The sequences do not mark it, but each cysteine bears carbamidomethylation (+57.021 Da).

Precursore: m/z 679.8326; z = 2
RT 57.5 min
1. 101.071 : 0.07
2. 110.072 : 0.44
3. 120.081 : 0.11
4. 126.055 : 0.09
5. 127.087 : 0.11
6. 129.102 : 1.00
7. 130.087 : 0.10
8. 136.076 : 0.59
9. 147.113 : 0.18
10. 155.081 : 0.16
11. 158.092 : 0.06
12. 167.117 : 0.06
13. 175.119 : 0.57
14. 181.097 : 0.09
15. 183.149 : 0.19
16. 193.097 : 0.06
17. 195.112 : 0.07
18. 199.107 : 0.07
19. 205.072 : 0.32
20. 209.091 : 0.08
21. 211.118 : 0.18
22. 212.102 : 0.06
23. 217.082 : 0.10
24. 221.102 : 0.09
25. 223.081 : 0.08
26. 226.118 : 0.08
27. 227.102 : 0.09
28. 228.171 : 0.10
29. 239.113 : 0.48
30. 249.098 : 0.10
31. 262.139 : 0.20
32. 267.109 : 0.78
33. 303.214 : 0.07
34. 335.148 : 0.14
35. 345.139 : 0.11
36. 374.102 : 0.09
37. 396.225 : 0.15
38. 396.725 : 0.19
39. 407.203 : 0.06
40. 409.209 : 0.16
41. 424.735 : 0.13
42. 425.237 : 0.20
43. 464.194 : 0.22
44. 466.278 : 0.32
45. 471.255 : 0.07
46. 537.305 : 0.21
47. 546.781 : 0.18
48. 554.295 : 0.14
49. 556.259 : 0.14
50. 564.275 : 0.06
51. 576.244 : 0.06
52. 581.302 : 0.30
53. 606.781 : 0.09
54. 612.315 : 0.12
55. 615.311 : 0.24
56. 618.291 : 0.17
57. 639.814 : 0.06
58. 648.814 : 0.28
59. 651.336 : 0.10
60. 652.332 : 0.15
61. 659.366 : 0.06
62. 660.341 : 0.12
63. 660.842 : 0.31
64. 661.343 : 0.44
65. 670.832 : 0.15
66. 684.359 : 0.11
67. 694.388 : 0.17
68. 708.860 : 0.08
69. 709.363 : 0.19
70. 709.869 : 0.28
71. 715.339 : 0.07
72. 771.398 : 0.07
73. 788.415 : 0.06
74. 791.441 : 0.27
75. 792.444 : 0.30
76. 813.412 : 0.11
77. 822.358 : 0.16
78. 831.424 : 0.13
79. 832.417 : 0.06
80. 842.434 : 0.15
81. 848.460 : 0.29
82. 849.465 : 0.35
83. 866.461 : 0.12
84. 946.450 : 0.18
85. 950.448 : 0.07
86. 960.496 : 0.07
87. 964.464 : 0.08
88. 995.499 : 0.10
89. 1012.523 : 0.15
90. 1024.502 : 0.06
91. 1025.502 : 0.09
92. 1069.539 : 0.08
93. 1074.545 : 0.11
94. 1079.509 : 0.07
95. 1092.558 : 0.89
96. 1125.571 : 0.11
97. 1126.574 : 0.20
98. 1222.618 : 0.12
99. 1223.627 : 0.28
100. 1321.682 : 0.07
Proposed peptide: [+27.9949]-THPETLDKFDK
Match confidence: 0.50
Could also be: T[+27.9949]HPETLDKFDK (prob. 0.40)
Protein: Myoglobin (Mb, P04247) | Position in protein: 36-46 | Precursor neutral mass: 1357.651 Da
Annotation (top candidate):
immonium H: 110.072
immonium F: 120.081
y1-18: 129.102
y1-17: 130.087
y1: 147.113
a2: 239.113
b2-18: 249.098
y2: 262.139
b2: 267.109
y3: 409.209
y7-18(2+): 424.735
y4: 537.305
y9(2+): 546.781
internal PETLD: 556.259
b5-18: 576.244
b10(2+): 606.781
y10(2+): 615.311
y5: 652.332
parent-18(2+): 670.832
internal PETLDK: 684.359
b7: 822.358
y7-18: 848.460
y7: 866.461
b8: 950.448
y8: 995.499
y9-18: 1074.545
b9-18: 1079.509
y9: 1092.558

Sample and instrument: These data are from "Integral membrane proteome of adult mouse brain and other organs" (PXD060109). The material is from Mus musculus. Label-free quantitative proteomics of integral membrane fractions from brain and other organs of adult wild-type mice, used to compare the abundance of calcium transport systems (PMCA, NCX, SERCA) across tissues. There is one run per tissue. Sample conditions: genotype: wild type; material: heart; extract: integral membrane fraction (carbonate-extracted); time: adult. The peptides come from proteins digested with trypsin.